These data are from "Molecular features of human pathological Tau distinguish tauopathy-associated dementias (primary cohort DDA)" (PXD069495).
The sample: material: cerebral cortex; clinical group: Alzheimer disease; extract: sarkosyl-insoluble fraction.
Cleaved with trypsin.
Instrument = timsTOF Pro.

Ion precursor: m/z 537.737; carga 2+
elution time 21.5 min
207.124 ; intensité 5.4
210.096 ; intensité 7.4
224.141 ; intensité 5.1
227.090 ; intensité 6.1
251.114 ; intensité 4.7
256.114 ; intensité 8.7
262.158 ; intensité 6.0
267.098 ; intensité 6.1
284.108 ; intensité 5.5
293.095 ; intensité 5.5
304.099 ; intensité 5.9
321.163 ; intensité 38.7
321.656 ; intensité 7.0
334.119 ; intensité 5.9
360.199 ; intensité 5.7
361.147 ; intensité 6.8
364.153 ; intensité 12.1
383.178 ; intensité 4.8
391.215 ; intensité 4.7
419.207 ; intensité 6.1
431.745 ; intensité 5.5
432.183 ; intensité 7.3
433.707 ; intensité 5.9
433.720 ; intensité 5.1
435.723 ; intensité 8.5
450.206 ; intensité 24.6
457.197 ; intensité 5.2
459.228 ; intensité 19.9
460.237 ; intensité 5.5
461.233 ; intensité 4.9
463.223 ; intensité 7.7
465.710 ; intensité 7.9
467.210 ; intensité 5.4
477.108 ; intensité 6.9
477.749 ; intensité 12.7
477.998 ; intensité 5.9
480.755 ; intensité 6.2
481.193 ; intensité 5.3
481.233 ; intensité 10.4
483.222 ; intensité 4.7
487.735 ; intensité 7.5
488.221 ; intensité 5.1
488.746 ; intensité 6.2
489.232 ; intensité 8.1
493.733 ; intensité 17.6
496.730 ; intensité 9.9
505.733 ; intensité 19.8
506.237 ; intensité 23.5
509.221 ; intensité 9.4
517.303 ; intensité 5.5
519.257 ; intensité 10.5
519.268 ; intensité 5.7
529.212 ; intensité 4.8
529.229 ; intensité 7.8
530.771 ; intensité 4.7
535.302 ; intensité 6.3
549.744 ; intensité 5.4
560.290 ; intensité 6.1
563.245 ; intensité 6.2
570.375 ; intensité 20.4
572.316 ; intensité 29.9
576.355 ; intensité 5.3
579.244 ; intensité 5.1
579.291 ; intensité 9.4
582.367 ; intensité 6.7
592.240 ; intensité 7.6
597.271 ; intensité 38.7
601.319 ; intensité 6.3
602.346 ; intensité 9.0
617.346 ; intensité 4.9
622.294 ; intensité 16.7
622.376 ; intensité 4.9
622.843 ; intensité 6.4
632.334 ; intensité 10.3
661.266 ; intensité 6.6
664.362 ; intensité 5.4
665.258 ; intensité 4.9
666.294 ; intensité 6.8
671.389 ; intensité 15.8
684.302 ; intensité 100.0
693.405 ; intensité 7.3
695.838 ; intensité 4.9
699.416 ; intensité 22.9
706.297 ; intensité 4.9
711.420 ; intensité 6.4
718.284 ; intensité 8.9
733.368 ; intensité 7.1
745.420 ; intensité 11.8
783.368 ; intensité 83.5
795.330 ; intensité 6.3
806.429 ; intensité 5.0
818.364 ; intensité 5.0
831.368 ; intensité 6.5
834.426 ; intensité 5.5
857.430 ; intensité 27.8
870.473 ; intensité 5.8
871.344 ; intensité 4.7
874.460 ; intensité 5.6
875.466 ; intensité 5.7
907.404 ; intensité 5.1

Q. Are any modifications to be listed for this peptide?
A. Yes. On the peptide: oxidation on M3 and propionamide on C8.

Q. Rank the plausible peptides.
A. GSM(+15.99)VSFEC(+71.04)K
Chance of being right: 0.99
Alternatives: none in contention

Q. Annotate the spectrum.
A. 321.163 y2, 364.153 internal SFE, 383.178 y6-H2O 2+, 432.183 y3-H2O, 433.707 y7-CH4SO 2+, 450.206 y3, 457.197 y7-NH3 2+, 463.223 internal VSFE, 465.710 y7 2+, 505.733 p-CH4SO 2+, 506.237 p-CH4SO 2+ iso1, 509.221 y8 2+, 529.212 p-NH3 2+, 597.271 y4, 666.294 y5-H2O, 684.302 y5, 783.368 y6

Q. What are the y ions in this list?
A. y2, y3, y4, y5, y6, y7 and y8.

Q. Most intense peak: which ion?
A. m/z 684.302 = y5; the last 5 residues (SFECK), charge 1+.

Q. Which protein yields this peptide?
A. Neuronal cell adhesion molecule (NRCAM, Q92823), residues 560 to 568.